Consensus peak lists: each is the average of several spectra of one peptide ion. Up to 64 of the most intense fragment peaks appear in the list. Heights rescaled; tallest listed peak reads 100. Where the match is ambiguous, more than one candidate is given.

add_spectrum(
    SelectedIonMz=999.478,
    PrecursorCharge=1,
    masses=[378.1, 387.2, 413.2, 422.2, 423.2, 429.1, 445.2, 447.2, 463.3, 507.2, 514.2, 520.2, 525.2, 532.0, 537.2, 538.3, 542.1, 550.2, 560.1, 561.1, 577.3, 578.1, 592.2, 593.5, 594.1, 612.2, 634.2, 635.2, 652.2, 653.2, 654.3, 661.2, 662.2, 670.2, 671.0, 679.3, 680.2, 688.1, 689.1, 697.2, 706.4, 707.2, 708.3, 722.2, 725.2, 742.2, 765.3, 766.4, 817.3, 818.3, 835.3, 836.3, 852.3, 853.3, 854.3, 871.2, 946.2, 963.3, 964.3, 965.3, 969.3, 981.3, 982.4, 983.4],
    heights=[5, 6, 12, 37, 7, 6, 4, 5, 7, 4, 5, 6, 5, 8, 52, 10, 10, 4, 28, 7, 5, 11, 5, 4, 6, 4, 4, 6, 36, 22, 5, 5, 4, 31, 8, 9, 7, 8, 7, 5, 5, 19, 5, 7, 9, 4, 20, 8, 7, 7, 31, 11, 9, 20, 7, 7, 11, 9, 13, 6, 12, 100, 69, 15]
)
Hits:
- FSIDDFQK (near certain, 99%)
PTMs: none
Elemental formula: C46H66N10O15
Calculated monoisotopic mass: 998.4709 Da
Protein: L-threonine 3-dehydrogenase (tdh, P07913)
Protein positions: 316-323
Species: Escherichia coli
Stretches of unproven order: none
Assignments: 981.3 (precursor-H2O), 537.2 (y4), 422.2 (y3), 652.2 (y5), 835.3 (b7-H2O), 560.1 (b5-H2O), 853.3 (b7), 765.3 (y6), 707.2 (b6-H2O), 578.1 (b5), 836.3 (b7-H2O isotope), 538.3 (y4 isotope), 852.3 (y7), 725.2 (b6), 766.4 (y6 isotope), 561.1 (b5-H2O isotope), 423.2 (y3 isotope), 854.3 (b7 isotope), 708.3 (b6-H2O isotope)

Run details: Sample organism: Escherichia coli. Fragmented using CID. Low-resolution MS/MS; allow 0.5 m/z on fragment masses.